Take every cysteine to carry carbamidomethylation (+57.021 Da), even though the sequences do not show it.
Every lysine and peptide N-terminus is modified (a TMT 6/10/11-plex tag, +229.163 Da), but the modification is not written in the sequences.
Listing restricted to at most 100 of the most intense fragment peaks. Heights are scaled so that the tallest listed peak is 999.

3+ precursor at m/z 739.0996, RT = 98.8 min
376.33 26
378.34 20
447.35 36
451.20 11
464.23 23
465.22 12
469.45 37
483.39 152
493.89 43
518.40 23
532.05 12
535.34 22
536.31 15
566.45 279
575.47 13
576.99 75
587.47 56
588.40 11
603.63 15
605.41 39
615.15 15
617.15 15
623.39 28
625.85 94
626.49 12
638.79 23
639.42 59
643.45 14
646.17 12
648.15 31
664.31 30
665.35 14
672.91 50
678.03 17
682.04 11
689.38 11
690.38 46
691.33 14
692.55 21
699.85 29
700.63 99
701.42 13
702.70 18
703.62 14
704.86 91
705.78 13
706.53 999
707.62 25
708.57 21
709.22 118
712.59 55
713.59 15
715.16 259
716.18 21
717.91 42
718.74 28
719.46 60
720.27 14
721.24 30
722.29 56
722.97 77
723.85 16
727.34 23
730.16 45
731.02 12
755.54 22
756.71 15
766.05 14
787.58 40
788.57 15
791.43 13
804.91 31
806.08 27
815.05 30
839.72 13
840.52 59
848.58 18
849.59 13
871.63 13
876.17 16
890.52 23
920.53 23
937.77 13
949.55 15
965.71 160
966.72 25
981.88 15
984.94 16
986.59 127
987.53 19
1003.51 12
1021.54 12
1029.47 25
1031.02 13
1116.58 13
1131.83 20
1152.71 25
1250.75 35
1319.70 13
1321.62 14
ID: KPAPLPS[+79.9663]PGLNSAAK
Assignment confidence: 0.99
Modified residues: phosphorylation on S7
Precursor error: +1.1 ppm
Protein: B-cell lymphoma/leukemia 11B (BCL11B, Q9C0K0)
Protein positions: 672-686
Species: Homo sapiens
Precursor neutral mass: 2214.277 Da
Stretches of unproven order: P2-A3, P4-L5, P6-S7, P8-G9
Fragment assignments: 706.53 precursor-H3PO4³⁺, 566.45 b7-H3PO4²⁺, 965.71 b5, 483.39 b5²⁺, 986.59 y8, 625.85 y10²⁺, 576.99 y10-H3PO4²⁺, 719.46 y5, 587.47 b1, 493.89 y8²⁺, 605.41 y4, 447.35 y2, 1250.75 y10, 815.05 y14²⁺, 376.33 y1, 1152.71 y10-H3PO4, 966.72 b5+i, 518.40 y3, 920.53 b14²⁺, 755.54 b3, 692.55 b9²⁺, 1131.83 b7-H3PO4, 987.53 y8+i, 720.27 y5+i, 588.40 b1+i

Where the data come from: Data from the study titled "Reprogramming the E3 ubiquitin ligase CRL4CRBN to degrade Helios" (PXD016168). Species sampled: Homo sapiens. Recorded for this sample: run type: fraction series; strain: Jurkat; material: cells; health: T-cell acute lymphoblastic leukemia cell line; time: 4 hours; tmt channels: vehicle (DMSO) x3, ALV1 1 µM, ALV2 1 µM; fraction: 14. The digesting enzyme was trypsin. Run on Orbitrap Fusion Lumos, fragmented with CID. Expect fragment mass errors of up to 0.5 m/z.